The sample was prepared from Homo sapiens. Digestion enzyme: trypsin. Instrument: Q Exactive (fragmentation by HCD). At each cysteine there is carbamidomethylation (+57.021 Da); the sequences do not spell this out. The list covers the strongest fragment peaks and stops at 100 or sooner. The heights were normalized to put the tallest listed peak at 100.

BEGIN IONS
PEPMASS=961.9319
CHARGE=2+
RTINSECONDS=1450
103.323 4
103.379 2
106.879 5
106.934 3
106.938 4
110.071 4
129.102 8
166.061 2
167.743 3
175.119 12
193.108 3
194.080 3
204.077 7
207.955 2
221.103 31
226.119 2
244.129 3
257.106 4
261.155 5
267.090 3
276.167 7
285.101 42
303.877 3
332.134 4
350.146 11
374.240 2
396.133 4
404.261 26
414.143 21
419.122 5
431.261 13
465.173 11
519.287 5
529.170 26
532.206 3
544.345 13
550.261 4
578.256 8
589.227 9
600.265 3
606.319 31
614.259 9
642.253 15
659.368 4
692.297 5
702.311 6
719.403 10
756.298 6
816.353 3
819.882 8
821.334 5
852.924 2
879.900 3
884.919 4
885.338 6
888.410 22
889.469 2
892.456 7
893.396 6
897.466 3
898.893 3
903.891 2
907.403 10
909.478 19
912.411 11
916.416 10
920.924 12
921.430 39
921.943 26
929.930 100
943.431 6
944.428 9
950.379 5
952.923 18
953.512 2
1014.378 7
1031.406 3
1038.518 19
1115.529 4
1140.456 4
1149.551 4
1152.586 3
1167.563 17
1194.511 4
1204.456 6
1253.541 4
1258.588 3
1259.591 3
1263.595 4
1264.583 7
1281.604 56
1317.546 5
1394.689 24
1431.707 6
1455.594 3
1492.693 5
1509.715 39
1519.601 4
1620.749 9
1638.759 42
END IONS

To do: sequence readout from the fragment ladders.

Precursor m/z 961.9319 at 2+ works out to 1921.849 Da neutral mass.

y series | from C-terminus | start H2O + H+ (19.018):
y1 175.119: +156.101 = R
y2 276.167: +101.048 = T
y3 404.261: +128.094 = K
y4 519.287: +115.026 = D
y5 606.319: +87.032 = S
y6 719.403: +113.084 = L/I
y7 909.478: +190.075 = W(+3.99)
y8 1038.518: +129.040 = E
y9 1167.563: +129.045 = E
y10 1281.604: +114.041 = N
y11 1394.689: +113.085 = L/I
y12 1509.715: +115.026 = D
y13 1638.759: +129.044 = E
Delta (MH+ - last y): 284.10 = a gap that fits H + M(+15.99) (order open)

b fragments, read from the N-terminus, starting with one proton (1.007):
b2 285.101: +284.094 = a gap that fits H + M(+15.99) (order open)
b3 414.143: +129.042 = E
b4 529.170: +115.027 = D
b5 642.253: +113.083 = L/I
b6 756.298: +114.045 = N
b7 885.338: +129.040 = E
b8 1014.378: +129.040 = E
b9 1204.456: +190.078 = W(+3.99)
b10 1317.546: +113.090 = L/I
b12 1519.601: +202.055 = a gap that fits D + S (order open)
Final b -> MH+ less water: 385.24 = residues not identified by this step

Together the steps give [gap 284.094]EDLNEEW[+3.9949]LSDKTR, with each open stretch written as its mass. Read L as L or I.

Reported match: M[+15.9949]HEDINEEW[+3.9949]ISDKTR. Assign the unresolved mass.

- M[+15.9949]H: calculated 284.094, observed 284.094
Peptide mass: 1921.848 Da (calculated).

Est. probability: 0.90
Peak assignments: imm. H 110.071 | y1+ 175.119 | b2-CH4SO+ 221.103 | int. DK 244.129 | a2+ 257.106 | b2-H2O+ 267.090 | y2+ 276.167 | b2+ 285.101 | b3-CH4SO+ 350.146 | b3-H2O+ 396.133 | y3+ 404.261 | b3+ 414.143 | b4-CH4SO+ 465.173 | y4+ 519.287 | b4+ 529.170 | b5-CH4SO+ 578.256 | y5+ 606.319 | a5+ 614.259 | b5+ 642.253 | b6-CH4SO+ 692.297 | y6+ 719.403 | b6+ 756.298 | y13++ 819.882 | y14-NH3++ 879.900 | b7+ 885.338 | y14++ 888.410 | y7-NH3+ 892.456 | y7+ 909.478 | precursor-CH4SO++ 929.930 | b8-CH4SO+ 950.379 | precursor-H2O++ 952.923 | b8+ 1014.378 | y8+ 1038.518 | b9-CH4SO+ 1140.456 | y9-H2O+ 1149.551 | y9+ 1167.563 | b9+ 1204.456 | b10-CH4SO+ 1253.541 | y10-H2O+ 1263.595 | y10-NH3+ 1264.583 | y10+ 1281.604 | b10+ 1317.546 | y11+ 1394.689 | b12-CH4SO+ 1455.594 | y12-NH3+ 1492.693 | y12+ 1509.715 | b12+ 1519.601 | y13-H2O+ 1620.749 | y13+ 1638.759